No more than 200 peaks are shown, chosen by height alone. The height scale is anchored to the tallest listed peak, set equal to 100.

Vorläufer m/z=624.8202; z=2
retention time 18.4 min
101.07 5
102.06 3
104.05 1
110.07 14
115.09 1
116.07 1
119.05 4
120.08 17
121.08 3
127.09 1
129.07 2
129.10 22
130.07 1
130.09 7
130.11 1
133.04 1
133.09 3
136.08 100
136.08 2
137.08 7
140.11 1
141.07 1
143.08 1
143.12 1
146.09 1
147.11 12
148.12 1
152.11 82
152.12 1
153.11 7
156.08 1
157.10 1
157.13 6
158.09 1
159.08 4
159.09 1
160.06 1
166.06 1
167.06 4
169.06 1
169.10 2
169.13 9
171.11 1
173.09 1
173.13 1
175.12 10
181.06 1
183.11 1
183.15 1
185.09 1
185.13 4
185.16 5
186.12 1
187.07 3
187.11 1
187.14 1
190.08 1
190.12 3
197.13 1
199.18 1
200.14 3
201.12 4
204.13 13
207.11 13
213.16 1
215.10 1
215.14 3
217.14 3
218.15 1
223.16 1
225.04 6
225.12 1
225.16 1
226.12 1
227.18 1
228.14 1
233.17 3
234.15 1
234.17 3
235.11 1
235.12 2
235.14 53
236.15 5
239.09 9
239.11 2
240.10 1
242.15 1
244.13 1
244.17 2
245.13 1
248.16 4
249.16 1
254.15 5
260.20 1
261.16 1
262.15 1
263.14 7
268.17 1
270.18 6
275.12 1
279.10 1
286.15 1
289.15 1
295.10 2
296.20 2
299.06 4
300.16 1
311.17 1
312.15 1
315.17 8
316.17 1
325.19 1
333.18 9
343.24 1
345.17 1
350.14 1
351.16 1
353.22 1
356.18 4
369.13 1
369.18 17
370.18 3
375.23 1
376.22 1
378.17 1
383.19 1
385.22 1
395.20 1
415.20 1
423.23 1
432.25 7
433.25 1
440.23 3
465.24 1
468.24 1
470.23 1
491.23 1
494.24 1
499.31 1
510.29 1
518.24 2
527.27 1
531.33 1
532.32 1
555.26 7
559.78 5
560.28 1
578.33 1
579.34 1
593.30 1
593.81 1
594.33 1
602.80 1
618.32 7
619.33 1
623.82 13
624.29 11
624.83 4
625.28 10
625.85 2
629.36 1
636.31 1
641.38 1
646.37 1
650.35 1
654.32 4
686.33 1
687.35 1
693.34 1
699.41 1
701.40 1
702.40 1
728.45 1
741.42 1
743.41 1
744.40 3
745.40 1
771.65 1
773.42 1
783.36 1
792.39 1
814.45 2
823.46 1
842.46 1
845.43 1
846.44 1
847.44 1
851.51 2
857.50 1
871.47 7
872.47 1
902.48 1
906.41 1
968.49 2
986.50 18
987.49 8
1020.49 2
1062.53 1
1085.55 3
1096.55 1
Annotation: immonium E (102.06), y1-H2O+ (129.10), y1-NH3+ (130.09), y1-H2O+ M+1 (130.11), immonium Y (136.08), immonium Y M+1 (137.08), y1+ (147.11), y1+ M+1 (148.12), internal EG-CO (159.08), immonium W (159.09), internal EG-H2O (169.06), y2-H2O+ (186.12), internal EG (187.07), y2-NH3+ (187.11), y2+ (204.13), internal VD (215.10), a2+ (235.14), a2+ M+1 (236.15), internal GK(+68.03) (254.15), b2+ (263.14), internal WV (286.15), y3-H2O+ (315.17), y3+ (333.18), internal DGK(+68.03) (369.18), internal DGK(+68.03) M+1 (370.18), b3+ (378.17), internal WVE (415.20), y4+ (432.25), y4+ M+1 (433.25), internal GK(+68.03)W (440.23), internal VDGK(+68.03) (468.24), internal DGK(+68.03)W (555.26), y5+ (618.32), y5+ M+1 (619.33), y6+ (814.45), y7+ (871.47), y7+ M+1 (872.47), y8-H2O+ (968.49), y8+ (986.50), y8+ M+1 (987.49)
Best match: YVDGK(+68.03)WVEGK
Reliability: 90%
Could also be: none found
PTMs: crotonylation on K5; Precursor error: +5.8 ppm; Matched intensity: 46%; Bond coverage: 8 of 9; Species: Escherichia coli; Specificity: one end was not made by the enzyme

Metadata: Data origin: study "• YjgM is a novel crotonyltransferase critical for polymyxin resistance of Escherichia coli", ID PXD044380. Sample from Escherichia coli. Sample conditions: material: whole-cell protein; genotype: wild type; extract: crotonyl-lysine peptide enrichment. Protease for the digest: trypsin. Mass spectrometer: Q Exactive. Fragmentation method: HCD.